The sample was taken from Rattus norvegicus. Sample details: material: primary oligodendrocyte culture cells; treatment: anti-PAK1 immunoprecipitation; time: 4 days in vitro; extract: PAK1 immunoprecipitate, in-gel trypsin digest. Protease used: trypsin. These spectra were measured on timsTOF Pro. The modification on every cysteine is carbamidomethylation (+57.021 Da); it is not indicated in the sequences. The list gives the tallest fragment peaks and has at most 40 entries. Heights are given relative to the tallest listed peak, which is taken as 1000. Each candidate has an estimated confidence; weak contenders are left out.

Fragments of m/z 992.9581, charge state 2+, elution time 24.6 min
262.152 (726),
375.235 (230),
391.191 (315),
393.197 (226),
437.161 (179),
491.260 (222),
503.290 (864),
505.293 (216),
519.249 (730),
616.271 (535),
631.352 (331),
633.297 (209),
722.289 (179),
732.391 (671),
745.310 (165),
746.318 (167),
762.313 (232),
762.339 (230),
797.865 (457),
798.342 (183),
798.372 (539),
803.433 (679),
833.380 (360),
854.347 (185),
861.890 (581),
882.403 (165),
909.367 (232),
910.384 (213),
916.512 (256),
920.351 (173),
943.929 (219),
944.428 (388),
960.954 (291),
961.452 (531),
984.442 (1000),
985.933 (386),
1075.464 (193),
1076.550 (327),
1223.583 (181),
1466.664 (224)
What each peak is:
  262.152 y2
  375.235 y3
  391.191 b4
  491.260 a5
  503.290 y4
  519.249 b5
  616.271 b6-NH3
  631.352 y5
  633.297 b6
  732.391 y6
  745.310 b7-NH3
  762.339 b7
  797.865 y13(2+)
  798.372 y13(2+)+i
  803.433 y7
  833.380 y14(2+)
  861.890 y15(2+)
  909.367 b8
  916.512 y8
  960.954 p-CH4SO(2+)
  961.452 p-CH4SO(2+)+i
  984.442 p-NH3(2+)
  1076.550 y9
  1223.583 y10
  1466.664 y12
ID: VYGAQNEM(ox)CLATQQLSR (prob. 99%)
Elemental formula: C81H133N25O29S2
Error: -6.3 ppm
Matched intensity: 77%
Protein: DCC-interacting protein 13-beta (Appl2, B4F779)